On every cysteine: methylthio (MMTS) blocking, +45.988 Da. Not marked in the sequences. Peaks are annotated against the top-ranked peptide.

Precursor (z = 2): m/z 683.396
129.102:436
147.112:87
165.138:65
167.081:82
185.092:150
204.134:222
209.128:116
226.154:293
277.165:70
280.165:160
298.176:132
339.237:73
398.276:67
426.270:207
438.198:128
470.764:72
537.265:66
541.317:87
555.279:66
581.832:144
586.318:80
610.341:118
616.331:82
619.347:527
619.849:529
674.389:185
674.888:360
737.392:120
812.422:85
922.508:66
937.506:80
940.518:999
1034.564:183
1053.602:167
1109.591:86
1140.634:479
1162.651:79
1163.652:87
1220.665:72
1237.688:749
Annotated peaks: 147.112 [y1], 204.134 [y2], 616.331 [y6], 940.518 [y9], 470.764 [y9²⁺], 1053.602 [y10], 1140.634 [y11], 1237.688 [y12], 619.347 [y12²⁺], 226.154 [b2], 426.270 [b4], 1162.651 [b11], 581.832 [b11²⁺], 610.341 [b12²⁺], 129.102 [y1-H2O], 922.508 [y9-H2O], 1220.665 [y12-NH3], 209.128 [b2-NH3], 398.276 [a4], 674.389 [parent-H2O²⁺], 674.888 [parent-NH3²⁺], 167.081 [int PS-H2O], 185.092 [int PS], 280.165 [int PSL-H2O], 298.176 [int PSL], 619.849 [y12²⁺ M+1], 1163.652 [b11 M+1]
Likeliest peptide: KPSLPARPSLDGK 99%
PTMs: none
Bond coverage: 7 of 12
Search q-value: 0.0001
Measured neutral mass: 1364.777 Da
Order taken from the database: P5-R7, P8-D11

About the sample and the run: The sample material stems from Marchantia polymorpha. The digest was prepared with trypsin. MS instrument: Orbitrap Exploris 480 | fragmentation: HCD.